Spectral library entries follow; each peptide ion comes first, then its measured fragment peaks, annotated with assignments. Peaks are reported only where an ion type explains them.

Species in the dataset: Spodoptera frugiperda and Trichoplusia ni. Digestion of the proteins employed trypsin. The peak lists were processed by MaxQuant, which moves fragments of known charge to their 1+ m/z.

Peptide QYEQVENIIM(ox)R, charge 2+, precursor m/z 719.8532
136.08/93 <Y immonium>,
175.12/71 <y1>,
264.13/59 <a2>,
274.12/43 <b2-H2O>,
275.10/48 <b2-NH3>,
292.13/22 <b2>,
322.15/16 <y2>,
371.24/20 <y3-CH4SO>,
403.16/20 <b3-H2O>,
404.14/34 <b3-NH3>,
421.17/35 <b3>,
435.24/25 <y3>,
531.22/19 <b4-H2O>,
532.20/20 <b4-NH3>,
598.37/40 <y5-CH4SO>,
710.85/21 <p-H2O++>,
727.41/100 <y6-CH4SO>,
791.41/47 <y6>,
826.48/59 <y7-CH4SO>,
890.47/32 <y7>,
954.54/46 <y8-CH4SO>,
1083.58/78 <y9-CH4SO>,
1147.58/21 <y9>
ID confidence: very strong, 99%

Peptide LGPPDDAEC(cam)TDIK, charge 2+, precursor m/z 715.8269
127.09/32 <int. GP-CO>,
129.10/26 <y1-H2O>,
130.09/19 <y1-NH3>,
147.11/40 <y1>,
155.08/18 <int. GP>,
171.11/6 <b2>,
213.09/6 <int. PD>,
242.19/5 <y2-H2O>,
260.20/55 <y2>,
268.16/4 <b3>,
310.14/8 <int. PPD>,
328.11/7 <int. PDD>,
375.22/5 <y3>,
377.11/5 <int. C(cam)TD>,
399.15/4 <int. PDDA>,
425.17/13 <int. PPDD>,
476.27/5 <y4>,
496.21/4 <int. PPDDA>,
528.19/7 <int. PDDAE>,
625.25/7 <int. PPDDAE>,
636.30/12 <y5>,
765.34/7 <y6>,
836.38/15 <y7>,
951.41/14 <y8>,
1066.43/17 <y9>,
1145.48/7 <y10-H2O>,
1163.49/100 <y10>,
1260.54/82 <y11>
ID confidence: very strong, 99%